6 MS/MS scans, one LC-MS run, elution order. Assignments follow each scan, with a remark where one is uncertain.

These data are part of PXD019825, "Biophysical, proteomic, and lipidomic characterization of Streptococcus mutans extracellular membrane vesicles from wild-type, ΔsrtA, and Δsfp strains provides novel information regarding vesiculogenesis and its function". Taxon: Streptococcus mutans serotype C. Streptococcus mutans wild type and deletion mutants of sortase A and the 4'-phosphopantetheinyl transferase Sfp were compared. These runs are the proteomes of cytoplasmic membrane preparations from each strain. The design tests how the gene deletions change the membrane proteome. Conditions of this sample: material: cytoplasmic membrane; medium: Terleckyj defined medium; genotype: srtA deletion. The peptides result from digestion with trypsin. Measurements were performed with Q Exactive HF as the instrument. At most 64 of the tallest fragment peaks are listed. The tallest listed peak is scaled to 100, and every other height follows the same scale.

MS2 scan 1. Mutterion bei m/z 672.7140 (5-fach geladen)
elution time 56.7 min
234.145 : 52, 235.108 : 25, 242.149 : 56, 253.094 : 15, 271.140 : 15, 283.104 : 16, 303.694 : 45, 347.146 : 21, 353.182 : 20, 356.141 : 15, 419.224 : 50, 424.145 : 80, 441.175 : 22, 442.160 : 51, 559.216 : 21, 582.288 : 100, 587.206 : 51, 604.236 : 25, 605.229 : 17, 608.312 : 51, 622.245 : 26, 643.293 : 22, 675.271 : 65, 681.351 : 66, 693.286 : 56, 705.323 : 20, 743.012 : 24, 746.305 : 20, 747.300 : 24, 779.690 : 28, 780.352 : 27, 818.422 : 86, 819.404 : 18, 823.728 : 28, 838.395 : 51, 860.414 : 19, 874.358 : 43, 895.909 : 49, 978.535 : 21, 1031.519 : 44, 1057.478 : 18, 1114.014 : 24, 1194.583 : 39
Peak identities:
y2	234.145
y4	419.224
y5	582.288
y6	681.351
y7	818.422
y9	1031.519
y10	1194.583
y15++	838.395
y16++	895.909
y17+++	643.293
y19++	1057.478
y19+++	705.323
y20++	1114.014
y20+++	743.012
b6	622.245
b7	693.286
b3-H2O	283.104
b5-H2O	441.175
b5-NH3	442.160
b6-H2O	604.236
b6-NH3	605.229
b7-H2O	675.271
b8-H2O	746.305
b8-NH3	747.300
b9-H2O	874.358
internal YA	235.108
internal QI	242.149
internal DH	253.094
internal AAQ	271.140
First choice: QGDGTYAAQIQLADHN(+0.98)GETGHYNVHVYGQSK
Confidence: very likely
Not ruled out: none in contention
Formula: C144H211N43O51
Monoisotopic mass: 3358.5239 Da
Precursor neutral mass: 3358.534 Da

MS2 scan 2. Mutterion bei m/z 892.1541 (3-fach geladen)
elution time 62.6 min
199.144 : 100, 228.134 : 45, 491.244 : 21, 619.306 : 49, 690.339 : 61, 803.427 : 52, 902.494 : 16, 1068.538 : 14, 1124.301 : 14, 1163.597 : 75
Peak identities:
y4	491.244
y6	619.306
y7	690.339
y8	803.427
y9	902.494
y12	1163.597
b2	199.144
internal VQ	228.134
First choice: VVVQLKEEKEQTVGGFVLAGASQEK with an M+1 precursor
Confidence: very likely
Not ruled out: VVVQLKEEKEQ(+0.98)TVGGFVLAGASQEK (long shot)
The 1 Da shift has two readings: isotope or deamidation.
Formula: C118H197N31O39
Monoisotopic mass: 2672.4385 Da
Protein: Co-chaperonin GroES (groES, Q8CWW5)
Position in protein: 9-33
Taxon: Streptococcus mutans
Precursor neutral mass: 2673.440 Da (M+1 peak)

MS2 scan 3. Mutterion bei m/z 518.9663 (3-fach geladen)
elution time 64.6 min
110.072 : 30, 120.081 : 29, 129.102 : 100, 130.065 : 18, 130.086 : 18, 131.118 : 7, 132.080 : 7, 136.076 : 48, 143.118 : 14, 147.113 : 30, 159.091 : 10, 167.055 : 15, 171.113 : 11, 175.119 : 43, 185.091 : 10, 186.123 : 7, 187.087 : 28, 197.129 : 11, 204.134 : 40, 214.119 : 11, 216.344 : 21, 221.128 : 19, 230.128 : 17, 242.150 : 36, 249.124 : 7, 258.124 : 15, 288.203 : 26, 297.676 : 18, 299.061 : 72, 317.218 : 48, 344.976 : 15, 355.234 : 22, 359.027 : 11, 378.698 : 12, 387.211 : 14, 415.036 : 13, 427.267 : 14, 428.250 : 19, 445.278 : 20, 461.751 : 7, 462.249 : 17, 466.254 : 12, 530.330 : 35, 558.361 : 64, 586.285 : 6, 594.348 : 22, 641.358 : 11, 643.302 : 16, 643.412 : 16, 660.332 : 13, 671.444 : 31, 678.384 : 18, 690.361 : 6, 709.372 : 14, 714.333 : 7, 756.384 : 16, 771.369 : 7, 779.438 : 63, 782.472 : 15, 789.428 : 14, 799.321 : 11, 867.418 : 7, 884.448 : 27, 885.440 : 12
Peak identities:
y1	147.113
y2	204.134
y3	317.218
y4	445.278
y5	558.361
y6	671.444
b2	171.113
b6	641.358
b7	756.384
b7++	378.698
b8	884.448
y1-H2O	129.102
y1-NH3	130.086
y2-H2O	186.123
y4-H2O	427.267
y4-NH3	428.250
y7-NH3	782.472
b8-NH3	867.418
a2	143.118
internal QIL	355.234
First choice: LGLKN(+0.98)NDQILQIGK
Confidence: toss-up
Not ruled out: LGLKNN(+0.98)DQILQIGK (toss-up)
Too few site-determining ions to place the modification firmly.
Protein: RIP metalloprotease (IGS65_009450, A0AAX1K2A9)
Position in protein: 216-229
Taxon: Streptococcus mutans
Precursor neutral mass: 1553.877 Da

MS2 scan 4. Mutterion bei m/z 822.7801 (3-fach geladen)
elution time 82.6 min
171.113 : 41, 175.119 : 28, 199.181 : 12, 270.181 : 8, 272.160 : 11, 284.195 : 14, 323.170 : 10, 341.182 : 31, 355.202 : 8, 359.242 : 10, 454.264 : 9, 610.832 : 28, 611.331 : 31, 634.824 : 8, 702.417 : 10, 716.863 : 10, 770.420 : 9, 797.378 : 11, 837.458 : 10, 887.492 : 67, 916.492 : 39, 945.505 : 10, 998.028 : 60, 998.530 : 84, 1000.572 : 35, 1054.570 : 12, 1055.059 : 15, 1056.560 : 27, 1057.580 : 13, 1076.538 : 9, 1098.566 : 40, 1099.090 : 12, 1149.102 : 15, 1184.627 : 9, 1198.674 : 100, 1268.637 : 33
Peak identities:
y1	175.119
y3	359.242
y6	702.417
y8	887.492
y9	1000.572
y11	1198.674
y13++	716.863
y15++	837.458
y17++	916.492
y18++	998.028
y19++	1054.570
b2	171.113
b3	272.160
b12	1268.637
b12++	634.824
b4-H2O	341.182
b5-H2O	454.264
y18++ M+1	998.530
First choice: VATSIYGTIKPDPTLGQTIEIAR and a sodium ion in place of a proton (+21.982 Da), position not fixed by the fragments
Confidence: very likely
Not ruled out: none in contention
Protein: Aldehyde-alcohol dehydrogenase (adhE, A0AAX1K2M4)
Position in protein: 519-541
Taxon: Streptococcus mutans
Precursor neutral mass: 2465.318 Da

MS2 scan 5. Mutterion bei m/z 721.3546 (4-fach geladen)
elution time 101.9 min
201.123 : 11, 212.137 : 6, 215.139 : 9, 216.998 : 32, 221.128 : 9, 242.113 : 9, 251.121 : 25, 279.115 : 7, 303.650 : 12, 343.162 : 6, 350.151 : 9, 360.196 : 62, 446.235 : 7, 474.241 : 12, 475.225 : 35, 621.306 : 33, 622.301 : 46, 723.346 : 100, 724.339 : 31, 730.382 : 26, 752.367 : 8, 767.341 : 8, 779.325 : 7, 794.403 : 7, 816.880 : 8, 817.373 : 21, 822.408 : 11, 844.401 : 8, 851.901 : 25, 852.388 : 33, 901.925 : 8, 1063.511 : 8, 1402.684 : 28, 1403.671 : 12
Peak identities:
y3	360.196
y4	475.225
y5	622.301
y6	723.346
y7	822.408
b15++	851.901
y10-H2O	1063.511
y15-H2O++	752.367
internal VT	201.123
First choice: NSKGEWFLFDHNGVAVTGTVTFN(+0.98)GQR
Confidence: toss-up
Not ruled out: none in contention
Precursor neutral mass: 2881.389 Da

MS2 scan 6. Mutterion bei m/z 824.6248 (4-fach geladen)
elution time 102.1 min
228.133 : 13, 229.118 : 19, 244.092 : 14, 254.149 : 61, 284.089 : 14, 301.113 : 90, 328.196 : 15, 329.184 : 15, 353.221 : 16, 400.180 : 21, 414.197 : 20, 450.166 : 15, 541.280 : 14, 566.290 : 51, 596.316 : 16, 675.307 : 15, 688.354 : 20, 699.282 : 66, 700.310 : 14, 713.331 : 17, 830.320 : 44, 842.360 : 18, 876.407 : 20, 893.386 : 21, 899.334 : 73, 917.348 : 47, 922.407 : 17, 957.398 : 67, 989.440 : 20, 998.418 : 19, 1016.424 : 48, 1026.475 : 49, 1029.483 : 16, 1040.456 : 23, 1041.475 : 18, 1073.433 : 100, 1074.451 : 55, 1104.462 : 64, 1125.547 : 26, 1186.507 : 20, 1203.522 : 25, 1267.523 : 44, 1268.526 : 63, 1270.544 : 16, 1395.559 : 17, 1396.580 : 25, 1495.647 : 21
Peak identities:
y5	566.290
y6	713.331
y7	842.360
y8	957.398
y9	1104.462
y10	1267.523
y11	1395.559
b6	699.282
b7	830.320
b8	917.348
b9	1016.424
b10	1073.433
b11	1186.507
y3-H2O	328.196
y3-NH3	329.184
y9-CH4SO	1040.456
y10-CH4SO	1203.522
b8-H2O	899.334
b8-H2O++	450.166
b9-H2O	998.418
b12-NH3	1270.544
internal QV	228.133
internal ID	229.118
internal NGE	301.113
internal DGQV	400.180
internal IDGQ	414.197
y10 M+1	1268.526
First choice: HFNNGEMSVGLTVIDGQVQYFDEM(+15.99)GYQAK with an M+2 precursor
Confidence: toss-up
Not ruled out: HFNNGEMSVGLTVIDGQVQ(+0.98)YFDEM(+15.99)GYQAK with an M+1 precursor (long shot); HFNNGEMSVGLTVIDGQ(+0.98)VQYFDEM(+15.99)GYQAK with an M+1 precursor (long shot)
The 1 Da shift has two readings: isotope or deamidation.
Protein: Glucosyltransferase-I (gtfB, P08987)
Position in protein: 1163-1191
Taxon: Streptococcus mutans
Precursor neutral mass: 3294.470 Da (M+2 peak)